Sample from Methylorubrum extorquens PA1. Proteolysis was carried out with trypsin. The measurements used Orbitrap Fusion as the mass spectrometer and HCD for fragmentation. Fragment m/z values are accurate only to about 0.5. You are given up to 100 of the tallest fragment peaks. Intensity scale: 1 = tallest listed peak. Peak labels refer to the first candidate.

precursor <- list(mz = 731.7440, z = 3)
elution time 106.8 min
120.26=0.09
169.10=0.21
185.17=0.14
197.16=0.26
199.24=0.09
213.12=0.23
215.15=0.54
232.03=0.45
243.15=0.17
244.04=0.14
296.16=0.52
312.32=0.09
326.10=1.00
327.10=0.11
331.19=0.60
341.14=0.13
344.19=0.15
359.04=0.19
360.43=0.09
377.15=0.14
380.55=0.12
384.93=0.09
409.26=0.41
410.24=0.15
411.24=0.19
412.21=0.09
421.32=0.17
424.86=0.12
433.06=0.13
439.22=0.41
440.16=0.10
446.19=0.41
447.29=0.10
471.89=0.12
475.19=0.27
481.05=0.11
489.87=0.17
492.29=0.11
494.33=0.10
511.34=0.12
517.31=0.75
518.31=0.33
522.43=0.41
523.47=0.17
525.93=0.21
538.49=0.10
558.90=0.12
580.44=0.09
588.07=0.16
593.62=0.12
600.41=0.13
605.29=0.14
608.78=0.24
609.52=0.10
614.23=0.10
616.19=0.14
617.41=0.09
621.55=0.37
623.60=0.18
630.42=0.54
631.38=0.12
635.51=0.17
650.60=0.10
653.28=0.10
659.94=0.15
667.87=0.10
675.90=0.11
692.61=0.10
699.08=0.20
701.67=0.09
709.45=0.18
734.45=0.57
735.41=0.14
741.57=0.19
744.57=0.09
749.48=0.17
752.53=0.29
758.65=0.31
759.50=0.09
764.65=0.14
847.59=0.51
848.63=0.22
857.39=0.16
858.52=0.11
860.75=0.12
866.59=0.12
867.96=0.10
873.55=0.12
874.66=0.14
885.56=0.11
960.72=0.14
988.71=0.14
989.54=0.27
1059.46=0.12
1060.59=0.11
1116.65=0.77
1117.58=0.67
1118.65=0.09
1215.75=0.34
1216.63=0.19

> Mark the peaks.
215.15 [a2]; 232.03 [y2]; 243.15 [b2]; 331.19 [y3]; 344.19 [b3]; 439.22 [b4-H2O]; 440.16 [b4-H2O isotope]; 446.19 [y4]; 447.29 [y4 isotope]; 517.31 [y5]; 518.31 [y5 isotope]; 558.90 [y11 2+ or b11-H2O 2+]; 630.42 [y6]; 631.38 [y6 isotope]; 635.51 [b6-H2O]; 734.45 [b7-H2O]; 735.41 [b7-H2O isotope]; 752.53 [b7]; 758.65 [y7]; 759.50 [y7 isotope]; 847.59 [b8-H2O]; 848.63 [b8-H2O isotope]; 873.55 [y8]; 874.66 [b17 2+]; 960.72 [b9-H2O]; 988.71 [y9]; 1059.46 [y10]; 1116.65 [y11]; 1117.58 [y11 isotope]; 1215.75 [y12]; 1216.63 [y12 isotope]

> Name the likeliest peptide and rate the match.
ELTLPVVIIVGADDQIADVGR, firm

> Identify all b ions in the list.
b2, b3, b7 and b17.

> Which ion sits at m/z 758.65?
At m/z 758.65 the ion is y7, which denotes the last 7 residues (QIADVGR), charge 1+.

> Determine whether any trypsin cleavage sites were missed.
Zero missed sites.